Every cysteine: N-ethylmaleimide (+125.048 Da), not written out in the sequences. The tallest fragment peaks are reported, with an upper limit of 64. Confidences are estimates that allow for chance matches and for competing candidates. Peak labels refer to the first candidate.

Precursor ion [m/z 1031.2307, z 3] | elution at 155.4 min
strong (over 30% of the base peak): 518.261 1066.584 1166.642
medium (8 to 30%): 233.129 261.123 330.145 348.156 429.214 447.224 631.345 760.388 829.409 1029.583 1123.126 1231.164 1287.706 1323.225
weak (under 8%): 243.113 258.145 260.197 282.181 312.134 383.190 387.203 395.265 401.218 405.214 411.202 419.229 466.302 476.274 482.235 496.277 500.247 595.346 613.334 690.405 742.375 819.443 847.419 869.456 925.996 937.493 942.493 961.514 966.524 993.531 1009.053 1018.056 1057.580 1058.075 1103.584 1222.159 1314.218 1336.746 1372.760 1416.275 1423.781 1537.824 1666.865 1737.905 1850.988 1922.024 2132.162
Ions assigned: {"a2": 233.129, "b2-18": 243.113, "int SVA": 258.145, "y2": 260.197, "b2": 261.123, "int PLA": 282.181, "b3-18": 330.145, "b3": 348.156, "int IPLA": 395.265, "y7-18^2": 401.218, "int FSVA": 405.214, "a4": 419.229, "b4-18": 429.214, "b4": 447.224, "int PLALA": 466.302, "y4": 476.274, "b5-18": 500.247, "b5": 518.261, "int PLALAE": 595.346, "b6-18": 613.334, "b6": 631.345, "y6": 690.405, "b7-18": 742.375, "b7": 760.388, "y7": 819.443, "b8-18": 829.409, "b8": 847.419, "y16^2": 869.456, "y17^2": 925.996, "b9-18": 942.493, "y18^2": 961.514, "y19-18^2": 1009.053, "y19^2": 1018.056, "y9": 1029.583, "y20-18^2": 1057.580, "y20-17^2": 1058.075, "y20^2": 1066.584, "y21^2": 1123.126, "y10": 1166.642, "y23-18^2": 1222.159, "y23^2": 1231.164, "y24^2": 1287.706, "y25-18^2": 1314.218, "y25^2": 1323.225, "y12": 1336.746, "y26^2": 1372.760, "y27^2": 1416.275, "y13": 1423.781, "y14": 1537.824, "y15": 1666.865, "y16": 1737.905, "y17": 1850.988, "y18": 1922.024, "y20": 2132.162}
ID: [Acetyl]-AFSVALESIPLALAENSGLHPIETLSELK
Confidence: 85%
Competing matches: none
PTMs: acetylation on the N-terminus; Molecular formula: C140H227N33O45; Error: +6.9 ppm; Precursor neutral mass: 3090.670 Da; Order not fixed by the main ion series: A1-F2, G18-L19, P21-I22, T24-L25, S26-E27, L28-K29

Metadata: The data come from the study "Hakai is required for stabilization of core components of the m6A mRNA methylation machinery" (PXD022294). Derived from Drosophila melanogaster. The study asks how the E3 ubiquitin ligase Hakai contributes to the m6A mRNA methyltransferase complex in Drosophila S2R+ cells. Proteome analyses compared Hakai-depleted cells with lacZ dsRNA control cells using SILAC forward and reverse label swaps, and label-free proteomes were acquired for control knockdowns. Sample details: strain: S2R+; material: cells; silac mix: Hakai knockdown (heavy) vs lacZ control knockdown (light), forward. The digest was prepared with trypsin. Acquisition details: instrument Q Exactive Plus, fragmentation HCD.